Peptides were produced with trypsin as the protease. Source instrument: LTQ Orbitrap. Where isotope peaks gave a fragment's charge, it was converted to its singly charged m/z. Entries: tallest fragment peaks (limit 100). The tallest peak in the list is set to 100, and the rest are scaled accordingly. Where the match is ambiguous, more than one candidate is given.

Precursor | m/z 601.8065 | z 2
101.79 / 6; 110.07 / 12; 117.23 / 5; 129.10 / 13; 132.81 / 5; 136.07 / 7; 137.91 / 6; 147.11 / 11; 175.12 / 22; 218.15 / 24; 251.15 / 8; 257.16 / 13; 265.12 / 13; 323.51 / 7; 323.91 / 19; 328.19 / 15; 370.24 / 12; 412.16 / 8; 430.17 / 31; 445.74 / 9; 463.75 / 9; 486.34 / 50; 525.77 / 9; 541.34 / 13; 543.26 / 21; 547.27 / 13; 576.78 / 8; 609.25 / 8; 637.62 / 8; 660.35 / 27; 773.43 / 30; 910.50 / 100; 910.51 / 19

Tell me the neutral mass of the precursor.
1201.598 Da, from (m/z − 1.00728) × 2.

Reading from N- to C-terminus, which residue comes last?
Lysine (K).

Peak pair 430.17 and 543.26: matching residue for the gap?
gap=113.09; residue=leucine or isoleucine (L/I); residue mass=113.08

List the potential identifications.
YEHLIAEEAK
Estimated probability: 99%

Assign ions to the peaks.
y1 147.11
y2 218.15
y5 547.27
y6 660.35
y7 773.43
y8 910.50
b3 430.17
b4 543.26
y1-H2O 129.10
b3-H2O 412.16
a2 265.12
int(HL) 251.15
imm. H 110.07
imm. Y 136.07

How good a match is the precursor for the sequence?
The m/z calculates to 601.8062, so the error is +0.5 ppm.

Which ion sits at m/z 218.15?
The signal at m/z 218.15 is annotated y2: the last 2 residues (AK), charge 1+.